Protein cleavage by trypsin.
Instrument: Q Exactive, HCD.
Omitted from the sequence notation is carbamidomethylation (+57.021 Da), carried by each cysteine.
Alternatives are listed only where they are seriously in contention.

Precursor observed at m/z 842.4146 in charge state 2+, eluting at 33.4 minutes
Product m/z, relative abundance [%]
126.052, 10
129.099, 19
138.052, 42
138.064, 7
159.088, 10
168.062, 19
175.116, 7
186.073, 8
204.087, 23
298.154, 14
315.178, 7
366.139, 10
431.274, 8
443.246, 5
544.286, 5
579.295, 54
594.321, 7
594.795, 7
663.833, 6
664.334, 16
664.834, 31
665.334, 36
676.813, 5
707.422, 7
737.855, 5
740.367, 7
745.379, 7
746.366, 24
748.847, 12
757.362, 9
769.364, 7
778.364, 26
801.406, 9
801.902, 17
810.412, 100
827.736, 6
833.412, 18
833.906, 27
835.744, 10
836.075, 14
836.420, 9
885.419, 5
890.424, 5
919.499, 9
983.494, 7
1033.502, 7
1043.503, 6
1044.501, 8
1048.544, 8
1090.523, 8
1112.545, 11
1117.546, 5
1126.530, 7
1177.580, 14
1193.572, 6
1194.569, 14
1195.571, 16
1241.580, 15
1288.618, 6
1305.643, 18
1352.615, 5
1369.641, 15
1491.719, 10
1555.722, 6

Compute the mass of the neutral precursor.
Taking the proton mass 1.00728 off the m/z and then multiplying by 2 gives 1682.815 Da.

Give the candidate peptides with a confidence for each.
KWQEEM[+15.9949]ELYRQK, near certain, 99%

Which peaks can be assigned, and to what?
b2-NH3 (298.15); b2 (315.18); y3 (431.27); b3 (443.25); y10-NH3^2 (676.81); y5 (707.42); y11-CH4SO^2 (746.37); b11^2 (769.36); y11^2 (778.36); prec-CH4SO^2 (810.41); prec-H2O^2 (833.41); prec-NH3^2 (833.91); y7-CH4SO (919.50); y7 (983.49); y8-CH4SO (1048.54); y8 (1112.55); y9-CH4SO (1177.58); y9 (1241.58); y10-CH4SO (1305.64); y10-NH3 (1352.62); y10 (1369.64); y11-CH4SO (1491.72); y11 (1555.72)